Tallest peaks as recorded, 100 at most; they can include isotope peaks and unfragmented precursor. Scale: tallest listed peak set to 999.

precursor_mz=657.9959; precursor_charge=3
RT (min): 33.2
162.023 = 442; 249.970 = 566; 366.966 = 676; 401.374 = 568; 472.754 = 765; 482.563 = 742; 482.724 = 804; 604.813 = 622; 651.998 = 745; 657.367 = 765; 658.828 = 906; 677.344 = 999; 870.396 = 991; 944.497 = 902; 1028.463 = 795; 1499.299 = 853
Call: GGSRPEASQTGPGITDGKEK
Estimated confidence: tentative, 60%
Competing matches: another sequence or form [tentative, 40%]
Explained peaks: y6 (677.344), y9 (944.497), y9++ (472.754), b9 (870.396), b11 (1028.463), prec-H2O+++ (651.998)

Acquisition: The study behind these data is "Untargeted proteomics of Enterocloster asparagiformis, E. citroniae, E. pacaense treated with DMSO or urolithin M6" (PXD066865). Study of urolithin metabolism by gut Enterocloster species. Cultures of E. asparagiformis, E. citroniae and E. pacaense were treated with urolithin M6 or DMSO vehicle, and untargeted proteomics was used to find proteins induced by the urolithin, leading to a 10-hydroxy urolithin dehydroxylase operon (uxd). Conditions of this sample: material: cell lysate; treatment: vehicle (DMSO); time: 4 h. The protein sample was treated with trypsin for digestion. Spectra were acquired on Orbitrap Fusion.